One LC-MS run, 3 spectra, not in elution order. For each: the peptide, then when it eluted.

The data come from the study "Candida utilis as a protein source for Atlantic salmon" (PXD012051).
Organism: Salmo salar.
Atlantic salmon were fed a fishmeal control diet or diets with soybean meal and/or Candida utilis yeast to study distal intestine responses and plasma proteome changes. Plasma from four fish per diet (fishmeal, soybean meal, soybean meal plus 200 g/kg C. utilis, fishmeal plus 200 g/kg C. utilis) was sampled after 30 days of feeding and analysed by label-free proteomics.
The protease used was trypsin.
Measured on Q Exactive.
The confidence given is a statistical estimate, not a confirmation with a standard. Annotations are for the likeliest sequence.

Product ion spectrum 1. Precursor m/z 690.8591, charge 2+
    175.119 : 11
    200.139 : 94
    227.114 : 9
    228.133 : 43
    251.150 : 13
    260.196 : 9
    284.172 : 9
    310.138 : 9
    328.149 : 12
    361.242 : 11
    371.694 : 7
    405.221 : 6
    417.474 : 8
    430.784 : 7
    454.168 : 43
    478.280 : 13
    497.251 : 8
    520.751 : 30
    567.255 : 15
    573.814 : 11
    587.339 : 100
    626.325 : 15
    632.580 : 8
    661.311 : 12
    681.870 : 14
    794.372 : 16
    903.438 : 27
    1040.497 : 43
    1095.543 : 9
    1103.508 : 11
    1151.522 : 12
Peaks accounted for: 260.196: y2 | 361.242: y3 | 587.339: y5 | 903.438: y8 | 1040.497: y9 | 520.751: y9²⁺ | 228.133: b2 | 478.280: b4 | 794.372: b7 | 1103.508: b10-H2O | 200.139: a2 | 251.150: internal-IH | 310.138: internal-PET-H2O | 328.149: internal-PET | 454.168: internal-HSND
Matches:
1. NIIHSNDPETIK: 0.99
Recorded at 31.9 min

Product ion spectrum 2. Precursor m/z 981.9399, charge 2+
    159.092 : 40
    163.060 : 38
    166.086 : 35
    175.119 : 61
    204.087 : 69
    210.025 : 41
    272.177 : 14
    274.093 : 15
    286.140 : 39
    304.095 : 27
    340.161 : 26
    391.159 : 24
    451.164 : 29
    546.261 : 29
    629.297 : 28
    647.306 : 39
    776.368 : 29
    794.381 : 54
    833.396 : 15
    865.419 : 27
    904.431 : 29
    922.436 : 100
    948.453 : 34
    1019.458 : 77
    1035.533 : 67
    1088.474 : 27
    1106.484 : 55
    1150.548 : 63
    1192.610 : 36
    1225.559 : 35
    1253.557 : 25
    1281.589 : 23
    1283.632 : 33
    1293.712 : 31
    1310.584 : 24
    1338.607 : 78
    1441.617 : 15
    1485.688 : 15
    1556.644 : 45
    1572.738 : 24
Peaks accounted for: 166.086: y1 | 629.297: b7 | 776.368: b8 | 833.396: b9 | 904.431: b10 | 1019.458: b11 | 1106.484: b12 | 1253.557: b13 | 1310.584: b14 | 1441.617: b15 | 1556.644: b16 | 340.161: b5-H2O | 1088.474: b12-H2O | 1225.559: a13 | 286.140: internal-DLG | 304.095: internal-GMD | 391.159: internal-FGAD | 451.164: internal-FGMD
Matches:
1. TGGAADRFGADSFGMDLGAF: 0.99
Recorded at 118.6 min

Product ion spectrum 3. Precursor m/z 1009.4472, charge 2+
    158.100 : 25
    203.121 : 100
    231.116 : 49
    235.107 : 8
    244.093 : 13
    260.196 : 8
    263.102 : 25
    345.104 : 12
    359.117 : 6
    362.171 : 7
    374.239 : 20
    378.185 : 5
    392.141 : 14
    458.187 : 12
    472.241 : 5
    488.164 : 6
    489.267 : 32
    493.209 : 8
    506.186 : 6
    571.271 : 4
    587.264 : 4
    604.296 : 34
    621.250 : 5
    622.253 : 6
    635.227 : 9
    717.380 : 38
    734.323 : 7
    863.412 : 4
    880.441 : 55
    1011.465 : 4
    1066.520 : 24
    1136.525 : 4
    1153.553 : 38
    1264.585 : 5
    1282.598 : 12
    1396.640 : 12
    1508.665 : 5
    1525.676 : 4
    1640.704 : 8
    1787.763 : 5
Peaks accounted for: 260.196: y2 | 374.239: y3 | 489.267: y4 | 604.296: y5 | 717.380: y6 | 880.441: y7 | 1066.520: y8 | 1153.553: y9 | 1282.598: y10 | 1396.640: y11 | 1525.676: y12 | 1640.704: y13 | 1787.763: y14 | 231.116: b2 | 378.185: b3 | 493.209: b4 | 622.253: b5 | 472.241: y4-NH3 | 587.264: y5-NH3 | 863.412: y7-NH3 | 1136.525: y9-NH3 | 1264.585: y10-H2O | 1508.665: y12-NH3 | 203.121: a2 | 235.107: internal-FD-CO | 244.093: internal-EN | 263.102: internal-FD | 345.104: internal-DDN | 359.117: internal-DEN | 362.171: internal-VFD | 458.187: internal-LDDN | 488.164: internal-DENE | 506.186: internal-FDEN
Matches:
1. MVFDENESWYLDDNIK: 0.99
Recorded at 105.6 min